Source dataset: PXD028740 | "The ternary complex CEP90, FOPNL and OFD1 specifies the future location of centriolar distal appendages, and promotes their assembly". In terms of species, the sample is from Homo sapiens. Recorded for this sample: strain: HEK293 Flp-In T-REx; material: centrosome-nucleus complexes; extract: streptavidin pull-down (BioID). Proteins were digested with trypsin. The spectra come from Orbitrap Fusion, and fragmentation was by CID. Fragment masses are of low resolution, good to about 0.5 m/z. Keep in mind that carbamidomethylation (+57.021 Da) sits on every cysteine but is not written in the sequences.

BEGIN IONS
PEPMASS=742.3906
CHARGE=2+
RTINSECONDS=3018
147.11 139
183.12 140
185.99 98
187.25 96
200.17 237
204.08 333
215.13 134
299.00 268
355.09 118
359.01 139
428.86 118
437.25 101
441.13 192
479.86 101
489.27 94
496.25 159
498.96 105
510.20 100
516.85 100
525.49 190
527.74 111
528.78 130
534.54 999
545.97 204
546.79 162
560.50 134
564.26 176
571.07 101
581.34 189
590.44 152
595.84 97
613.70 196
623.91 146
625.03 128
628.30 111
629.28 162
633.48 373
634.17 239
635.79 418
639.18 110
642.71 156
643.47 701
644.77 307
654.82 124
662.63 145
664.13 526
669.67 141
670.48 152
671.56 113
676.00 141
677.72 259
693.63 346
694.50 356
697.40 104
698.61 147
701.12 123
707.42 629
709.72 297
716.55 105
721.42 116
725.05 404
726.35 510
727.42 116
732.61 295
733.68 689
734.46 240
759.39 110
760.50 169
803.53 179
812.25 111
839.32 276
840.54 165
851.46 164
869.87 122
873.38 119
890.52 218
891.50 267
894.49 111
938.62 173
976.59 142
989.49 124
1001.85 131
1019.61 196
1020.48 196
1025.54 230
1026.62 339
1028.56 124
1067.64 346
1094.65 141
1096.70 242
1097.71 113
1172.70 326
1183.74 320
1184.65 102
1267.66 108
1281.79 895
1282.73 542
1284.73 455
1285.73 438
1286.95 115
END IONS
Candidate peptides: {"AQTSASVLAEELHK": 0.99}
Elemental formula: C63H106N18O23 | Mass error: -0.8 ppm | Protein: Kinectin (KTN1, Q86UP2) | Residues: 594-607 | Species: Homo sapiens | Measured neutral mass: 1482.767 Da | Termini: one end was not made by the enzyme
Labelled peaks:
ion	m/z
y1	147.11
y6	726.35
y7	839.32
y8	938.62
y9	1025.54
y10	1096.70
y11	1183.74
y12	1284.73
b2	200.17
y12-NH3	1267.66
b2-NH3	183.12
b5-H2O	441.13
b7-NH3	628.30
prec-H2O 2+	733.68
y6 isotope	727.42
y10 isotope	1097.71
y11 isotope	1184.65
y12 isotope	1285.73